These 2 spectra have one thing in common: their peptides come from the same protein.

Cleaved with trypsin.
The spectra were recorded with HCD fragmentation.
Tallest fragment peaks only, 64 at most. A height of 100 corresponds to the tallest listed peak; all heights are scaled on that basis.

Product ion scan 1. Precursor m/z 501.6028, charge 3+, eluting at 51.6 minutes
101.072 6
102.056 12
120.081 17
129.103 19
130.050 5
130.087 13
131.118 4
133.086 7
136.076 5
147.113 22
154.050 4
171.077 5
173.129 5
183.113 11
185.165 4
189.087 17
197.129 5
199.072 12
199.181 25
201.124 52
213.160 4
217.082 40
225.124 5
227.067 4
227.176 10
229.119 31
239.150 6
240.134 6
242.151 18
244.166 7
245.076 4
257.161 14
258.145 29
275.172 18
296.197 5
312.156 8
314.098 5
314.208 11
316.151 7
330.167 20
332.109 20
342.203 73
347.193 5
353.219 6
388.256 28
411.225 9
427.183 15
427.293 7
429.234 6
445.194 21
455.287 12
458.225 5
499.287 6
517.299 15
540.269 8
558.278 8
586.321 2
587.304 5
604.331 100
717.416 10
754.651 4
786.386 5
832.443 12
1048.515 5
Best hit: LDIISEDISELQK
Estimated confidence: 0.99
Close rivals: none close
Peak assignments: 604.331 y5, 342.203 b3, 201.124 a2, 217.082 internal SE, 229.119 b2, 258.145 y2-NH3, 388.256 y3, 199.181 internal II-CO, 147.113 y1, 445.194 internal ISED, 330.167 internal ISE, 332.109 internal SED, 129.103 y1-H2O, 242.151 internal LQ, 275.172 y2, 189.087 internal SE-CO, 517.299 y4, 257.161 y2-H2O, 130.087 y1-NH3, 199.072 internal SE-H2O, 455.287 b4, 102.056 imm. E, 832.443 y7, 314.208 a3, 717.416 y6, 227.176 internal II, 312.156 internal ISE-H2O, 427.293 a4, 316.151 internal DIS, 429.234 internal DIIS, 101.072 imm. Q, 499.287 y4-H2O, 786.386 b7, 1048.515 y9, 458.225 internal SELQ, 314.098 internal SED-H2O, 587.304 y5-NH3, 245.076 internal ED, 227.067 internal ED-H2O, 586.321 y5-H2O

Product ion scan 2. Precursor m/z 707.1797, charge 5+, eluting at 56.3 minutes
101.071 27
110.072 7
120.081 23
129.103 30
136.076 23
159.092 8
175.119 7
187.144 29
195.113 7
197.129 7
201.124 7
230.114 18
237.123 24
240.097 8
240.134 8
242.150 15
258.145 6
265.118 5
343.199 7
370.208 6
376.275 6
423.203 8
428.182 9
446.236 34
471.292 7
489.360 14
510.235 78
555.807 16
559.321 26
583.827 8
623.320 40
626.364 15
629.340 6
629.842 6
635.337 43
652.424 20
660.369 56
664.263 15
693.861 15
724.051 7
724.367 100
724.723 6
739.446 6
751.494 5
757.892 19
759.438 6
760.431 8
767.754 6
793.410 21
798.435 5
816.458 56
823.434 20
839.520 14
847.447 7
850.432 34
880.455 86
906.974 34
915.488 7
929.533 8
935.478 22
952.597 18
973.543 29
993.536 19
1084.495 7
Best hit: RVPATTLYAHFEQANIKTQLQQLGVTLSM(ox)TR
Estimated confidence: 0.99
Close rivals: none close
Peak assignments: 724.367 y6, 880.455 y8, 510.235 y4, 660.369 y6-CH4SO, 816.458 y8-CH4SO, 623.320 y5, 446.236 y4-CH4SO, 850.432 b15++, 906.974 b16++, 973.543 b9, 101.071 imm. Q, 559.321 y5-CH4SO, 136.076 imm. Y, 120.081 b2-NH3++, 793.410 b14++, 823.434 y7, 993.536 y9, 757.892 b13++, 230.114 internal TQ, 555.807 b10++, 693.861 b12++, 626.364 b6, 242.150 internal QL, 240.134 internal GVT-H2O, 423.203 y3, 471.292 internal IKTQ, 343.199 internal TQL, 724.051 b19+++, 175.119 y1, 197.129 internal VP, 110.072 imm. H, 201.124 internal VT, 629.842 b11++ isotope, 370.208 internal QLQ, 739.446 b7, 629.340 b11++, 258.145 internal GVT, 759.438 y7-CH4SO

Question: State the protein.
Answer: Nucleoporin p54 (NUP54, Q7Z3B4, Homo sapiens).

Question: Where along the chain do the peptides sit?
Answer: RVPATTLYAHFEQANIKTQLQQLGVTLSMTR (255-285), LDIISEDISELQK (351-363).

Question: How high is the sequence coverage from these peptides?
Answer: 9%, that is 44 of 507 residues.